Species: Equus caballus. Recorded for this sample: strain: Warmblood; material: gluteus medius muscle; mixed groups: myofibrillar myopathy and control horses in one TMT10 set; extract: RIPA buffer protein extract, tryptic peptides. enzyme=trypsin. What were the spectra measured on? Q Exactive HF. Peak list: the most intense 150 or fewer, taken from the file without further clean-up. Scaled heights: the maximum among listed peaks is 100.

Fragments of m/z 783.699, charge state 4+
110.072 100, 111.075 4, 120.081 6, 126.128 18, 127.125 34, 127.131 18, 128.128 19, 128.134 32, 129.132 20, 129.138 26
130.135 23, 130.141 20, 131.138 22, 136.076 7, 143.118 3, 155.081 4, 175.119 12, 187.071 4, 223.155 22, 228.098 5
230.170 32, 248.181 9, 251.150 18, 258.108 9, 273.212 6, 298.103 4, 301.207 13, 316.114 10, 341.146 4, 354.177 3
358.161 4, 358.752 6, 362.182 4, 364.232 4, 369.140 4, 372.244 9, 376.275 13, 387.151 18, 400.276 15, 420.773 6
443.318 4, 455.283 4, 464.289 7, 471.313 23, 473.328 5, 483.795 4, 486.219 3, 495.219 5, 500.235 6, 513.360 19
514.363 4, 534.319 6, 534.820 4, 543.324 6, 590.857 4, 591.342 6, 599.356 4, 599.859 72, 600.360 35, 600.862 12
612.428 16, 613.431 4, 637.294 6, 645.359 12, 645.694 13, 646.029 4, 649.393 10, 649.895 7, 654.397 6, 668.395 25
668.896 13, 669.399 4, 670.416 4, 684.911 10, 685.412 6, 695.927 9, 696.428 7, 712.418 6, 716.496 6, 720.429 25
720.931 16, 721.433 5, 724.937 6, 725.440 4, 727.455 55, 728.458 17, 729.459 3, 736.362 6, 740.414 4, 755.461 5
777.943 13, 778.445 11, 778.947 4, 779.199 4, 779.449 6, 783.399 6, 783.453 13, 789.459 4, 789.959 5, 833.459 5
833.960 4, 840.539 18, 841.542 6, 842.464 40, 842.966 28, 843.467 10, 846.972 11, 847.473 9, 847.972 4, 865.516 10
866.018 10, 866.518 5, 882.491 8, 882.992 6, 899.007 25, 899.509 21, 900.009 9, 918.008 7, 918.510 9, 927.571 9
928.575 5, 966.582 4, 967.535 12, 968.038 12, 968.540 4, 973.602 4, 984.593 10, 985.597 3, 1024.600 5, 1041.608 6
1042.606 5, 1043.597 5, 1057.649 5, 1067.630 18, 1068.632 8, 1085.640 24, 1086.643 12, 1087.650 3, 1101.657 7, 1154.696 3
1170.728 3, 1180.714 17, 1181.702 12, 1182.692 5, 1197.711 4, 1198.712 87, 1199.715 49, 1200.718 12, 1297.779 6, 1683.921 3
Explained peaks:
imm. H	110.072
imm. H iso1	111.075
tag reporter	126.128
tag reporter	127.125
tag reporter	127.131
tag reporter	128.128
tag reporter	128.134
tag reporter	129.132
tag reporter	129.138
tag reporter	130.135
tag reporter	130.141
tag reporter	131.138
internal PG	155.081
y1	175.119
internal DA	187.071
internal LH-CO	223.155
tag ion	230.170
internal LH	251.150
internal QE	258.108
a1	273.212
internal EDA-H2O	298.103
b1	301.207
internal EDA	316.114
internal PGAQ	354.177
internal IED	358.161
y4^2	358.752
internal LHI	364.232
internal EDAA	387.151
b2	400.276
internal HIED	495.219
b3	513.360
y2-H2O	514.363
y9-H2O^2	590.857
y9-NH3^2	591.342
y9^2	599.859
y9^2 iso1	600.360
y9^2 iso2	600.862
b4	612.428
b4 iso1	613.431
y16^3	645.359
y16^3 iso1	645.694
y16^3 iso2	646.029
y10^2	649.393
y10^2 iso1	649.895
b11^2	668.395
b11^2 iso1	668.896
b11^2 iso2	669.399
y11^2	684.911
y11^2 iso1	685.412
y4	716.496
y12^2	720.429
y12^2 iso1	720.931
y12^2 iso2	721.433
b12^2	724.937
b12^2 iso1	725.440
b5	727.455
b5 iso1	728.458
b5 iso2	729.459
y13^2	777.943
y13^2 iso1	778.445
y13^2 iso2	778.947
precursor-H2O^4	779.199
precursor-H2O^4 iso1	779.449
b13^2	789.459
b13^2 iso1	789.959
y14-H2O^2	833.459
y14-H2O^2 iso1	833.960
b6	840.539
b6 iso1	841.542
y14^2	842.464
y14^2 iso1	842.966
y14^2 iso2	843.467
b14^2	846.972
b14^2 iso1	847.473
b14^2 iso2	847.972
b15^2	882.491
b15^2 iso1	882.992
y15^2	899.007
y15^2 iso1	899.509
y15^2 iso2	900.009
b16^2	918.008
b16^2 iso1	918.510
b7	927.571
b7 iso1	928.575
b8-H2O	966.582
b17^2	967.535
b17^2 iso1	968.038
b17^2 iso2	968.540
y6	973.602
b8	984.593
b8 iso1	985.597
a9	1057.649
b9-H2O	1067.630
b9-H2O iso1	1068.632
b9	1085.640
b9 iso1	1086.643
b9 iso2	1087.650
y8	1101.657
b10-H2O	1180.714
y10	1297.779
y14	1683.921
Proposed sequence: [+229.1629]-AVLVDLSGTLHIEDAAVPGAQEALK[+229.1629]R [very strong]
Modifications: a TMT 6/10/11-plex tag on the N-terminus and a TMT 6/10/11-plex tag on K25 | Elemental formula: C133[13C]8H237N35[15N]2O42 | Explained intensity: 76% | Cleavages seen: 21 of 25 | Neutral mass: 3130.767 Da